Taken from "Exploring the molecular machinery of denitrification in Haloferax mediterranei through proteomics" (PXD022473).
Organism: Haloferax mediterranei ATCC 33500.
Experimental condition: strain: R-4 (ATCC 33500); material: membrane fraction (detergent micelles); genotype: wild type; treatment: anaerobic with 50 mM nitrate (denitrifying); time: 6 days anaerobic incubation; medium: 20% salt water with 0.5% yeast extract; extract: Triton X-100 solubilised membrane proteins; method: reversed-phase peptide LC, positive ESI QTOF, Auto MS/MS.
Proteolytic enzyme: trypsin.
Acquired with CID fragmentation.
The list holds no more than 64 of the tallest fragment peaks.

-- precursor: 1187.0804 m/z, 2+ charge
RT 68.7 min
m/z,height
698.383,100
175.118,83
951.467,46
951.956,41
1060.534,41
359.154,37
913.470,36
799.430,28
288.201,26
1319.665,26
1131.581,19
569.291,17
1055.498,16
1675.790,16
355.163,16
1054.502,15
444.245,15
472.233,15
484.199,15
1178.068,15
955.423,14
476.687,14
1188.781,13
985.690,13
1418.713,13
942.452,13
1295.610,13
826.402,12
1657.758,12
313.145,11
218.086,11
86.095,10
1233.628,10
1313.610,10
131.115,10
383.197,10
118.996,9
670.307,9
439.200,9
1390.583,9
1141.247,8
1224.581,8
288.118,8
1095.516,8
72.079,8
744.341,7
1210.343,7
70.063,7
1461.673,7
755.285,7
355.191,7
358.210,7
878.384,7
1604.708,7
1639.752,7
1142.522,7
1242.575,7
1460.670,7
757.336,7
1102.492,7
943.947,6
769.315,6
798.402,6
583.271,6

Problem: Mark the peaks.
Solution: 175.118: y1 +R, 288.201: y2 +I, 698.383: y6, 799.430: y7 +T, 913.470: y8 +N, 1060.534: y9 +F, 1131.581: y10 +A, 1319.665: y12 +ST, 1418.713: y13 +V, 951.467: y17++, 472.233: b5, 569.291: b6 +P, 826.402: b8 +QE, 955.423: b9 +E, 1054.502: b10 +V, 1242.575: b12 +ST, 1313.610: b13 +A, 1460.670: b14 +F, 1675.790: b16 +NT, 358.210: y3-NH3, 942.452: y17-H2O++, 383.197: b4-H2O, 1224.581: b12-H2O, 1295.610: b13-H2O, 1657.758: b16-H2O, 444.245: a5, 1178.068: precursor-H2O++, 288.118: internal ATD, 359.154: internal ATDA, 484.199: internal PQEE, 583.271: internal PQEEV, 70.063: imm(P), 72.079: imm(V), 86.095: imm(L/I), 1055.498: b10 iso1, 1461.673: b14 iso1

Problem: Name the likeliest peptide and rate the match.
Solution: IATDAPQEEVSTAFNTPPESIR (0.99)

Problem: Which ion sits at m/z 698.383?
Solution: Identity of m/z 698.383: y6 - the last 6 residues (PPESIR), charge 1+.

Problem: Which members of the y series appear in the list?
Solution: y1, y2, y6, y7, y8, y9, y10, y12, y13 and y17.

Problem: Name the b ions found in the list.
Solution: b5, b6, b8, b9, b10, b12, b13, b14 and b16.